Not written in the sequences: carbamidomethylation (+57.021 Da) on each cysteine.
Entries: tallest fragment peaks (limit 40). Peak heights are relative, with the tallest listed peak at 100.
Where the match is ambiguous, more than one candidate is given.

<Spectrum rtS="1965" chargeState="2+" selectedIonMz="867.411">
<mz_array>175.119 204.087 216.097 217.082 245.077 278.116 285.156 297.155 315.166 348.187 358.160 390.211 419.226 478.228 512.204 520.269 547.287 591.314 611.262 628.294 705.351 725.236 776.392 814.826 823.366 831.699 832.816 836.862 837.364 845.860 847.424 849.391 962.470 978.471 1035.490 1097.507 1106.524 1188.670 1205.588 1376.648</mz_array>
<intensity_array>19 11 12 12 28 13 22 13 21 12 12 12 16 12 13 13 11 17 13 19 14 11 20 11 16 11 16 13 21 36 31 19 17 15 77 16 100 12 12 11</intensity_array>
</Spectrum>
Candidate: DELGNVAGMAANATASGGK [near certain, 99%]
Theoretical neutral mass: 1732.8050 Da
Matched intensity: 60%
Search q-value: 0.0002
Fragment assignments:
int(ASG)	216.10
a2	217.08
b2	245.08
int(LGN)	285.16
y4	348.19
b3	358.16
y5	419.23
b5-NH3	512.20
y6	520.27
y7	591.31
b6-NH3	611.26
b6	628.29
y8	705.35
y9	776.39
y10	847.42
y11	978.47
y12	1035.49
y13	1106.52
y14	1205.59
y16	1376.65

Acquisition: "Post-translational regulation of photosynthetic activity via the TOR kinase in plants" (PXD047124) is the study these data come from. The sample material stems from Nicotiana benthamiana. Digestion enzyme: trypsin. MS/MS on Q Exactive, fragmentation by HCD.